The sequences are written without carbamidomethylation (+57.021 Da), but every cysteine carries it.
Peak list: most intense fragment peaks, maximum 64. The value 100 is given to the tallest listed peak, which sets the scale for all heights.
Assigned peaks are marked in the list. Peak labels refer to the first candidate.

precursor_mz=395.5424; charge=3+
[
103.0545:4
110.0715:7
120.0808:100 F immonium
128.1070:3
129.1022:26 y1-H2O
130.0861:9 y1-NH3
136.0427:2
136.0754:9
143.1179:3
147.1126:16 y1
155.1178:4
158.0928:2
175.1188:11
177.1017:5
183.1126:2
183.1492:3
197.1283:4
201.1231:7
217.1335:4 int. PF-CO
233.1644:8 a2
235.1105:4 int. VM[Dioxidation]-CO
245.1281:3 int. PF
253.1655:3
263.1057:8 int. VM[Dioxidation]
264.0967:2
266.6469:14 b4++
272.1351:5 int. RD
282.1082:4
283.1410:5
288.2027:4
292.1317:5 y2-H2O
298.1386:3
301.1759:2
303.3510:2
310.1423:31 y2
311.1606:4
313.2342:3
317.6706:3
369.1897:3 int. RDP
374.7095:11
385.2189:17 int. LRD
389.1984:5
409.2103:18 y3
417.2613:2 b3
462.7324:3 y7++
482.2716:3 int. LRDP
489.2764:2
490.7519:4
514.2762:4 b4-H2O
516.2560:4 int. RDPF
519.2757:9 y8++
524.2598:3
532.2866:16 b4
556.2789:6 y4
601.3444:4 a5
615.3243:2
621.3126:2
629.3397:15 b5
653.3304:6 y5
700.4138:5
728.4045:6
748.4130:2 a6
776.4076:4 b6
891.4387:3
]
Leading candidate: FLRDPFVM[Dioxidation]K
Confidence: 0.90
Other possibilities: none in contention
Elemental formula: C55H85N13O14S
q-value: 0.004
Measured neutral mass: 1183.605 Da
Order not fixed by the main ion series: none

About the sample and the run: Experimental condition: organism: microbial mat metagenome (Epsilon- and Gammaproteobacteria); material: filamentous microbial biofilm; setting: shallow-water marine gas vent, about 3 m depth; extract: total protein, Laemmli buffer and urea, in-gel trypsin digest; method: label-free nanoLC-MS/MS, C18, Q Exactive HF, data-dependent acquisition. Digestion: trypsin.